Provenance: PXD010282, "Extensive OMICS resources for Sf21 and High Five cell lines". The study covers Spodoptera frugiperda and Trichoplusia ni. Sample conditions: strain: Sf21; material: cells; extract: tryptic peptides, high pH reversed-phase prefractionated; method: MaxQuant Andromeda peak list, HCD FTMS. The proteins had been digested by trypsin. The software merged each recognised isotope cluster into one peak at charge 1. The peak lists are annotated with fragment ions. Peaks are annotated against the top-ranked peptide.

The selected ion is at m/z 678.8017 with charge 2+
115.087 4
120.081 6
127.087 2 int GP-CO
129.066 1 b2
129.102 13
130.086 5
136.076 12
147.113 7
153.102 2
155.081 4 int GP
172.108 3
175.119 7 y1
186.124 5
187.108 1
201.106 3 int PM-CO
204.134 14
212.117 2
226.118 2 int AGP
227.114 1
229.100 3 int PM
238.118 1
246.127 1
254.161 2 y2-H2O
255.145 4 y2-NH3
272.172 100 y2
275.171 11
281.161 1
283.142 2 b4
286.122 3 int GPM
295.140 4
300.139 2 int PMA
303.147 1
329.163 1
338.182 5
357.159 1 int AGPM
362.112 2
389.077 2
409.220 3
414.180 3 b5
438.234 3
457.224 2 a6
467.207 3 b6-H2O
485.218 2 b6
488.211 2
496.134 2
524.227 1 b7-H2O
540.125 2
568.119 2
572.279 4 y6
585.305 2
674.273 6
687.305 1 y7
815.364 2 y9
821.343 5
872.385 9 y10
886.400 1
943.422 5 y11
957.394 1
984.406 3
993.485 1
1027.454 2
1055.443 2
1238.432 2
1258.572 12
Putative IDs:
- GAGPMAGGADGAGDPR (very strong)
Mods: none
Share of listed intensity explained: 52%
Backbone bonds with an ion: 9 of 15
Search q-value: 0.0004
Protein: E3 ubiquitin-protein ligase (LOC118269043, A0A9R0E0R1)
Taxon: Spodoptera frugiperda
Observed mass: 1355.589 Da
Stretches of unproven order: G1-A2, G3-P4, G8-A9, G11-D14